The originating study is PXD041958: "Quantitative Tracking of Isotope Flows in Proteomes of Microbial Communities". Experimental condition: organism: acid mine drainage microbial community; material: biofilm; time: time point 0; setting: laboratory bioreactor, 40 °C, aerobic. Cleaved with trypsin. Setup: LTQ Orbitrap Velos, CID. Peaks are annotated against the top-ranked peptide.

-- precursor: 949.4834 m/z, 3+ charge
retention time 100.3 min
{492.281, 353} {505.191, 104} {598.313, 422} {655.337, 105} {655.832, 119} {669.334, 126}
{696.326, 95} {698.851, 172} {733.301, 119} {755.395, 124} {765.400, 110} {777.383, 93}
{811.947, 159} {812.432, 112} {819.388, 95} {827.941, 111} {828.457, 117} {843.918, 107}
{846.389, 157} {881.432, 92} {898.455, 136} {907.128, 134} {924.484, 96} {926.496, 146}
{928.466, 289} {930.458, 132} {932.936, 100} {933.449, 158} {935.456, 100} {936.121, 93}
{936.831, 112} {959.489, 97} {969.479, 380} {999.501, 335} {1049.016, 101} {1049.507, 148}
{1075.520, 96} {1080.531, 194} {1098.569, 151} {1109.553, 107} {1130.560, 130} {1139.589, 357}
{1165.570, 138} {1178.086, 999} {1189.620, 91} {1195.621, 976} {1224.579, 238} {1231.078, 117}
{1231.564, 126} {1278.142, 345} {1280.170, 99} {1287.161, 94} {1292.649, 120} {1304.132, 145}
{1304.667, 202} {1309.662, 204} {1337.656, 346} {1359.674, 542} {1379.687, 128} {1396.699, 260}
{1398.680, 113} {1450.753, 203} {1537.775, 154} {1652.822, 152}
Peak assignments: y6 765.400, y7 928.466, y8 999.501, y9 1098.569, y10 1195.621, y10(2+) 598.313, y11 1309.662, y11(2+) 655.337, y12 1396.699, y12(2+) 698.851, y13(2+) 755.395, y20(2+) 1178.086, y22(2+) 1278.142, y23(2+) 1359.674, b4 492.281, b7 881.432, b9 1109.553, b10 1224.579, b11 1337.656, b11(2+) 669.334, b12 1450.753, b13 1537.775, b16(2+) 924.484, y11-NH3 1292.649, int(PYED) 505.191, int(PYEDID) 733.301
Proposed sequence: KYSLPYEDIDILSNPVAYMEMVKK
Confidence in the match: near certain, 99%
Calculated mass: 2845.4282 Da
Precursor mass error: +0.1 ppm
Explained intensity: 58%
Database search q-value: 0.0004